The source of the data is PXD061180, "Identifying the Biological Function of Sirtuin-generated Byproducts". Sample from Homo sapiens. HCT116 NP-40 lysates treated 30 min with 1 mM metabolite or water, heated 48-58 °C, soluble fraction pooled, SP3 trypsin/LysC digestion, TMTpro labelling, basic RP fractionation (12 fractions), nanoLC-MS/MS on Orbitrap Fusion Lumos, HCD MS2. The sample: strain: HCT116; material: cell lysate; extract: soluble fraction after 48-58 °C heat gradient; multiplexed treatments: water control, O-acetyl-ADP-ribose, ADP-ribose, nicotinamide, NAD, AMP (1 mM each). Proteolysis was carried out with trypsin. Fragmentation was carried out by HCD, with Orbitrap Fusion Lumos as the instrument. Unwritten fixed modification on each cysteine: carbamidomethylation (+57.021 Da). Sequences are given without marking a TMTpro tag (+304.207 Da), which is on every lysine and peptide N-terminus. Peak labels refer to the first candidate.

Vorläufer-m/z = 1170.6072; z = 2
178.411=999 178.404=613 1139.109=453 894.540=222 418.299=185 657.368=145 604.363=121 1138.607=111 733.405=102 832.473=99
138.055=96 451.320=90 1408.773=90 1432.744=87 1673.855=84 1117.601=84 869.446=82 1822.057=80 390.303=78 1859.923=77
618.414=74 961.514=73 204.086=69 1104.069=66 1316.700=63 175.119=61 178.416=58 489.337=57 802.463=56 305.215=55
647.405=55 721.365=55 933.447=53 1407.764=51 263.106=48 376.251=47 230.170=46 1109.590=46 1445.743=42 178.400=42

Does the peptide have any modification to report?
Yes, the peptide has oxidation on M13.

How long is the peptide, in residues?
Length: 18 residues.

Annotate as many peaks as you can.
175.119 y(1) +R
721.365 y(6)
933.447 y(8) +PD
418.299 b(1) +I
489.337 b(2) +A
604.363 b(3) +D
733.405 b(4) +E
832.473 b(5) +V
961.514 b(6) +E
1407.764 b(10)
657.368 y(6)-64
869.446 y(8)-64
390.303 a(1)
1138.607 p-64^2+
305.215 intact tag

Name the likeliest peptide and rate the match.
IADEVEFTVVPDM[Oxidation]LSAQR, probability 99%

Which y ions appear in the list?
y1, y6 and y8.